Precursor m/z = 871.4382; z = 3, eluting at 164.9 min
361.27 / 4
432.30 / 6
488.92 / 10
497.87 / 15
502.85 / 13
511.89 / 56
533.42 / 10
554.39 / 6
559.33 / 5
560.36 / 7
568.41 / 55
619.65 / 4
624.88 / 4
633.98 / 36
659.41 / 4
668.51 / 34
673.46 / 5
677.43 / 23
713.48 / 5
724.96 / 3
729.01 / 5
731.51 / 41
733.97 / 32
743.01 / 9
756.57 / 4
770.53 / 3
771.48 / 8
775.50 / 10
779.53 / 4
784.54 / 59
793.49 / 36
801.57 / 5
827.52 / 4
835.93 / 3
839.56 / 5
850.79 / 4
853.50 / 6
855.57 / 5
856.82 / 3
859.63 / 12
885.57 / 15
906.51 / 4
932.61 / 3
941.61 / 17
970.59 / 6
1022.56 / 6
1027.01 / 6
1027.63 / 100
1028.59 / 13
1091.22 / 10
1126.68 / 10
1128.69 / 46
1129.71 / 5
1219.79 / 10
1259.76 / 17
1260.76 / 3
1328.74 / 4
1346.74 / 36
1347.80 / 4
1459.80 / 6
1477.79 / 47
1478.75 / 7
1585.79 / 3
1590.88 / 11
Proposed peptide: (tmt)-MATPTPGHIMSMTPEQLQAWR
How sure: 0.99
Alternative assignments: nothing close
Modified residues: a TMT 6/10/11-plex tag on the N-terminus; Formula: C111[13C]4H183N30[15N]O32S3; Monoisotopic mass: 2611.2912 Da; Explained intensity: 86%; Bond coverage: 13 of 20; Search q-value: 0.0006; Organism: Homo sapiens
Peak annotations:
ion	m/z
y4	560.36
y5	673.46
y6	801.57
y8	1027.63
y9	1128.69
y10	1259.76
y11	1346.74
y12	1477.79
y13	1590.88
y16++	941.61
b3	533.42
b5	731.51
b7	885.57
b8	1022.56
b8++	511.89
b9++	568.41
b10++	633.98
b11++	677.43
b12++	743.01
b13	1585.79
b13++	793.49
b15++	906.51
b16++	970.59
b17++	1027.01
b20++	1219.79
y11-H2O	1328.74
y12-H2O	1459.80
y14-H2O++	855.57
y16-H2O++	932.61
b5-H2O	713.48
b8-H2O++	502.85
b10-H2O++	624.88
b11-H2O++	668.51
b12-H2O++	733.97
b13-H2O++ or y6-NH3	784.54
y19++ or b18++	1091.22
y20++ or b19++	1126.68
y8 M+1	1028.59
y9 M+1	1129.71
y10 M+1	1260.76
y11 M+1	1347.80
y12 M+1	1478.75

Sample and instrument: Sample: Homo sapiens. Sample conditions: run type: fraction series; strain: Jurkat; material: cells; health: T-cell acute lymphoblastic leukemia cell line; time: 4 hours; tmt channels: vehicle (DMSO) x3, ALV1 1 µM, ALV2 1 µM; fraction: 20. Digestion: trypsin. Mass spectrometer: Orbitrap Fusion Lumos. Fragmentation method: CID. Fragments were measured at unit resolution, so match them within 0.5 m/z.